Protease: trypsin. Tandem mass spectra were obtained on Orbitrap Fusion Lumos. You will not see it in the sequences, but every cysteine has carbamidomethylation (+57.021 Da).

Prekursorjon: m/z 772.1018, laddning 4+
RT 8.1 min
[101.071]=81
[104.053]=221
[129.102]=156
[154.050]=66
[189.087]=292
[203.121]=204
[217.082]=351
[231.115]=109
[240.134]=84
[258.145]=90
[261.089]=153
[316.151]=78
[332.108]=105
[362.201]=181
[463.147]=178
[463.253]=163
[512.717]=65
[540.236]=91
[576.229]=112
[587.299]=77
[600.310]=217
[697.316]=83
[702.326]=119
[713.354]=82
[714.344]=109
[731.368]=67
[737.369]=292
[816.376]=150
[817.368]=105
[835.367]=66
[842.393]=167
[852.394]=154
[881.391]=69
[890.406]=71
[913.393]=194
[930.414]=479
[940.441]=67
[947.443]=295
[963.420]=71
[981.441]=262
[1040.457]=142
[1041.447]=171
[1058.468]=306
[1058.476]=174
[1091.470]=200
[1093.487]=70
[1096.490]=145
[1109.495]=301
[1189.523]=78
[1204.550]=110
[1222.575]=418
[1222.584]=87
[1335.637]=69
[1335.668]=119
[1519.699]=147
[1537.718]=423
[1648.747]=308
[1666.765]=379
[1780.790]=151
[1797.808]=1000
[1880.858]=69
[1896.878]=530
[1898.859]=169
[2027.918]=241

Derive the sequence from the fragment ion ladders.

With a charge of 4+, the precursor at m/z 772.1018 amounts to 3084.378 Da as a neutral molecule.

y-ion series, C-terminus onward, starting at 19.018 (water plus a proton):
y 362.201: +343.183 = a gap of unknown composition
y 463.253: +101.052 = T
y 600.310: +137.057 = H
y 737.369: +137.059 = H
y 852.394: +115.025 = D
y 981.441: +129.047 = E
y 1109.495: +128.054 = Q
y 1222.584: +113.089 = L/I
y 1335.668: +113.084 = L/I
y 1537.718: +202.050 = a gap that could be D + S
y 1666.765: +129.047 = E
y 1797.808: +131.043 = M
y 1896.878: +99.070 = V
y 2027.918: +131.040 = M
Interval from the last y ion to the full peptide (MH+): 1057.47 = a gap of unknown composition

b ladder (N-terminus first), start = proton (1.007):
b2 217.082: +216.075 = a gap that could be D + T, or E + S
b 587.299: +370.217 = a gap of unknown composition
b 702.326: +115.027 = D
b 816.376: +114.050 = N
b 930.414: +114.038 = N
b 1058.476: +128.062 = Q
b 1189.523: +131.047 = M

Putting the steps together: {216.075}{370.217}DNNQMVME{202.050}LLQEDHHT{343.183}. This is not a full sequence. L = Leu or Ile.

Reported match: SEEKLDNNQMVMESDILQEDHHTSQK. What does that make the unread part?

SE weighs 216.075, for the gap of 216.075.
EKL weighs 370.222, for the gap of 370.217.
SD weighs 202.059, for the gap of 202.050.
SQK weighs 343.186, for the gap of 343.183.
Whole peptide: calculated 3084.376 Da, measured 3084.378.

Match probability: 99%
Peak labels: Imm-Q 101.07, Imm-M 104.05, y1-H2O 129.10, a2 189.09, internal MV-CO 203.12, b2 217.08, internal MV 231.12, y2-NH3 258.15, internal ME 261.09, internal SDI 316.15, internal ESD 332.11, y3 362.20, internal MESD 463.15, y4 463.25, b5 587.30, y5 600.31, b6 702.33, y6 737.37, b7 816.38, y7-NH3 835.37, y7 852.39, y15-H2O++ 890.41, b8-NH3 913.39, b8 930.41, y8-H2O 963.42, y8 981.44, b9-H2O 1040.46, b9-NH3 1041.45, b9 1058.48, y9 1109.50, b10 1189.52, y10 1222.58, y11 1335.67, y13-H2O 1519.70, y13 1537.72, y14-H2O 1648.75, y14 1666.77, y15-NH3 1780.79, y15 1797.81, y16 1896.88, y17 2027.92